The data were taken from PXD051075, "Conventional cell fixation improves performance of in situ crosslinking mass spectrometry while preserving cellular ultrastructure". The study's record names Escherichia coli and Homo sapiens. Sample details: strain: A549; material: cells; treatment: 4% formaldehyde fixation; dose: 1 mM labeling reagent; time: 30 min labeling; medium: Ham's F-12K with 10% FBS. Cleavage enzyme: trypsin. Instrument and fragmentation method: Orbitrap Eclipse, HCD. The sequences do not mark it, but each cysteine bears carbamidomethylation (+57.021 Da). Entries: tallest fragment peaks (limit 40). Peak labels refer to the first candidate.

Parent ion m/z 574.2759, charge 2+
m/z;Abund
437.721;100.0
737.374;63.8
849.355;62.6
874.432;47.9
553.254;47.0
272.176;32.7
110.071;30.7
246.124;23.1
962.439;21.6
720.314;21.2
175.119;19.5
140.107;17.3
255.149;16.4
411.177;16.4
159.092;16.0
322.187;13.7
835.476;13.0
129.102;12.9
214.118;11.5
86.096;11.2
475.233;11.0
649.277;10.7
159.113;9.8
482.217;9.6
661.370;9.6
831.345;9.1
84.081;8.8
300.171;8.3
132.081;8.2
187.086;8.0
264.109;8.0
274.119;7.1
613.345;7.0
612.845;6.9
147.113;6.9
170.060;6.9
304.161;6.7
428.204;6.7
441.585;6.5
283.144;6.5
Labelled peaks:
175.119,y1
322.187,y2
482.217,y3
553.254,y4
737.374,y5
874.432,y6
437.721,y6^2+
274.119,b2
411.177,b3
246.124,a2
110.071,Imm-H
159.092,Imm-W
Potential peptides:
  SWHK[+56.0262]ACFR	90%
Mods: propionylation on K4 | Molecular formula: C52H74N16O12S | Theoretical neutral mass: 1146.5393 Da | Backbone bonds with an ion: 6 of 7 | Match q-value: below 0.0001 | Precursor neutral mass: 1146.537 Da | Order taken from the database: S1-W2